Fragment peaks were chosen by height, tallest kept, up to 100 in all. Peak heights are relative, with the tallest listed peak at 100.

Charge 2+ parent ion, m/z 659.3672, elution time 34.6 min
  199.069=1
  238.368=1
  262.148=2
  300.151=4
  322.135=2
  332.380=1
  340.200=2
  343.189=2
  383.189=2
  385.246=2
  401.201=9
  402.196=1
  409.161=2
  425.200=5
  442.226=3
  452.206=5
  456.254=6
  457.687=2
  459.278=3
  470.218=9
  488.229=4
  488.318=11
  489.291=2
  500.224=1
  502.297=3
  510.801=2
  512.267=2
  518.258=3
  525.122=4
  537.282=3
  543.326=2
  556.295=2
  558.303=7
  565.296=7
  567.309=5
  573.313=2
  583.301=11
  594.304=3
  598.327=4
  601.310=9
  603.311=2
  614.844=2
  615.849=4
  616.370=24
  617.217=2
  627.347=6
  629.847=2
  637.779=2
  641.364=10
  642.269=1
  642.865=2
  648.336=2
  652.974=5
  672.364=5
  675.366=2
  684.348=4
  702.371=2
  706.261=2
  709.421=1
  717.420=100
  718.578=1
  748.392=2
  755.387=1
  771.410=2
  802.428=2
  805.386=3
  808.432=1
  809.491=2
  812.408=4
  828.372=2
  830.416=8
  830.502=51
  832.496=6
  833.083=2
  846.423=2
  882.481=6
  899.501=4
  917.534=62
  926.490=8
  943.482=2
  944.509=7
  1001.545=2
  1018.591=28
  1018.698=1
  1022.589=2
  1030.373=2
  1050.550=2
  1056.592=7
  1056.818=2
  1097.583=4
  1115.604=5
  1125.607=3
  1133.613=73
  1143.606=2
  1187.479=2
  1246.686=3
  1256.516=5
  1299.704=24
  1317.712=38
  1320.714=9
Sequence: ALDTSLTQILSR - 99%
Modified residues: none | Molecular formula: C56H100N16O20 | Explained intensity: 65% | Source protein: alanine--glyoxylate transaminase (PDIGIT_LOCUS11434, A0A9W4UNW8) | Residues: 472-483 | Protein's organism: Periconia digitata
Assignments: 717.420 is y6; 1133.613 is y10; 917.534 is y8; 830.502 is y7; 1018.591 is y9; 616.370 is y5; 488.318 is y4; 583.301 is b6-H2O; 601.310 is b6; 470.218 is b5-H2O; 401.201 is b4; 830.416 is b8; 926.490 is b9-NH3; 1056.592 is b10; 558.303 is y10-H2O++; 1115.604 is y10-H2O; 567.309 is y10++; 812.408 is b8-H2O; 684.348 is b7-H2O; 488.229 is b5; 300.151 is b3; 459.278 is y8++; 1246.686 is y11; 1125.607 is b11-H2O; 614.844 is y11-H2O++; 1143.606 is b11; 262.148 is y2; 1001.545 is y9-NH3; 383.189 is b4-H2O; 802.428 is a8; 702.371 is b7

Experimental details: Organism(s): Periconia digitata. The sample: strain: Y3 (CNCM I-4278); material: mycelium. The enzyme used for digestion was trypsin. Recorded on timsTOF Pro.